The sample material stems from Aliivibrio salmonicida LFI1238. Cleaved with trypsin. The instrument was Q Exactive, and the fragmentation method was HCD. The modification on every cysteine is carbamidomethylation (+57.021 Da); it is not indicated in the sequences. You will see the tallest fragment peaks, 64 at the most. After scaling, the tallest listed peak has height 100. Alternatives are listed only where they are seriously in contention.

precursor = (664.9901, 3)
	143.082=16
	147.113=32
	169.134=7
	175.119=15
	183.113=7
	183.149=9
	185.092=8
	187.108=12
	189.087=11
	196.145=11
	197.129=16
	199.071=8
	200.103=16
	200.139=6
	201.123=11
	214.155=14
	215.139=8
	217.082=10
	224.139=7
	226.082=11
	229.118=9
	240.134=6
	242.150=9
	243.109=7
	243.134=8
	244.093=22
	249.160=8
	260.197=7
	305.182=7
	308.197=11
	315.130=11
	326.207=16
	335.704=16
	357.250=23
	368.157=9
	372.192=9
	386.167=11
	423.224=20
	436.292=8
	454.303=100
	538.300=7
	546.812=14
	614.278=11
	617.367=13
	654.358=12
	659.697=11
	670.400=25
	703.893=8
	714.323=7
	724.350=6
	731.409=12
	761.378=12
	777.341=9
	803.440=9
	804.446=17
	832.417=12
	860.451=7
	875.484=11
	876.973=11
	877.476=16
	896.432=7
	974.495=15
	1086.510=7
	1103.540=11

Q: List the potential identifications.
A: AAGADVEYLENENYPPLK (high)

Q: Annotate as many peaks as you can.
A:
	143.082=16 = b2
	147.113=32 = y1
	169.134=7 = unassigned
	175.119=15 = unassigned
	183.113=7 = unassigned
	183.149=9 = unassigned
	185.092=8 = unassigned
	187.108=12 = unassigned
	189.087=11 = unassigned
	196.145=11 = unassigned
	197.129=16 = unassigned
	199.071=8 = unassigned
	200.103=16 = b3
	200.139=6 = unassigned
	201.123=11 = unassigned
	214.155=14 = unassigned
	215.139=8 = unassigned
	217.082=10 = unassigned
	224.139=7 = unassigned
	226.082=11 = unassigned
	229.118=9 = unassigned
	240.134=6 = unassigned
	242.150=9 = unassigned
	243.109=7 = unassigned
	243.134=8 = unassigned
	244.093=22 = int(GAD)
	249.160=8 = unassigned
	260.197=7 = y2
	305.182=7 = unassigned
	308.197=11 = int(PPL)
	315.130=11 = int(AGAD)
	326.207=16 = unassigned
	335.704=16 = unassigned
	357.250=23 = y3
	368.157=9 = b5-H2O
	372.192=9 = unassigned
	386.167=11 = b5
	423.224=20 = unassigned
	436.292=8 = y4-H2O
	454.303=100 = y4
	538.300=7 = unassigned
	546.812=14 = unassigned
	614.278=11 = b7
	617.367=13 = y5
	654.358=12 = unassigned
	659.697=11 = unassigned
	670.400=25 = unassigned
	703.893=8 = unassigned
	714.323=7 = unassigned
	724.350=6 = unassigned
	731.409=12 = y6
	761.378=12 = unassigned
	777.341=9 = b8
	803.440=9 = unassigned
	804.446=17 = unassigned
	832.417=12 = unassigned
	860.451=7 = y7
	875.484=11 = unassigned
	876.973=11 = unassigned
	877.476=16 = unassigned
	896.432=7 = unassigned
	974.495=15 = y8
	1086.510=7 = y9-NH3
	1103.540=11 = y9

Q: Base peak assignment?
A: It is y4 at m/z 454.303: the last 4 residues (PPLK), charge 1+.

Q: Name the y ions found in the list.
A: y1, y2, y3, y4, y5, y6, y7, y8 and y9.

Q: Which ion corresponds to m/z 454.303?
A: Ion y4 is the peak at m/z 454.303: the last 4 residues (PPLK), charge 1+.